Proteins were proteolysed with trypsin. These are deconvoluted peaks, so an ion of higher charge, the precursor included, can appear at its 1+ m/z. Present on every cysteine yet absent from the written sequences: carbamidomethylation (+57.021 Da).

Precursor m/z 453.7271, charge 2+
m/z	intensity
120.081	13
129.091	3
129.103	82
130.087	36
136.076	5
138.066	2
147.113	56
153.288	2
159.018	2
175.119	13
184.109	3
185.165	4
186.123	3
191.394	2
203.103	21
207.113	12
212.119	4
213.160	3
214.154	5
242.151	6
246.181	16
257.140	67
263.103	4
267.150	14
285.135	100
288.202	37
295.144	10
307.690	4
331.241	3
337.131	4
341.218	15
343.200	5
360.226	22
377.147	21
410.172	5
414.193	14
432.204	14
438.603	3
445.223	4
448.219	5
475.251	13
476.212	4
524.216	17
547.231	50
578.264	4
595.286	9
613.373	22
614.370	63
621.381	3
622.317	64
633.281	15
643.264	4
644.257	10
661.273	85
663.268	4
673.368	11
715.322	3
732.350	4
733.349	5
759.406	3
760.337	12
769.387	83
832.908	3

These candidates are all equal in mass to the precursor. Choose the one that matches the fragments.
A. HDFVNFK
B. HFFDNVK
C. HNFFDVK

Option: B; peptide: HFFDNVK.

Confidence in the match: near certain
Assignments: 120.081 (imm F) | 129.103 (y1-H2O) | 130.087 (y1-NH3) | 147.113 (y1) | 246.181 (y2) | 257.140 (a2) | 263.103 (int FD) | 267.150 (int FF-CO) | 285.135 (b2) | 295.144 (int FF) | 343.200 (y3-NH3) | 360.226 (y3) | 377.147 (int FDN) | 410.172 (int FFD) | 414.193 (b3-H2O) | 432.204 (b3) | 475.251 (y4) | 476.212 (int FDNV) | 524.216 (int FFDN) | 547.231 (b4) | 622.317 (y5) | 633.281 (a5) | 643.264 (b5-H2O) | 661.273 (b5) | 732.350 (a6) | 760.337 (b6) | 769.387 (y6)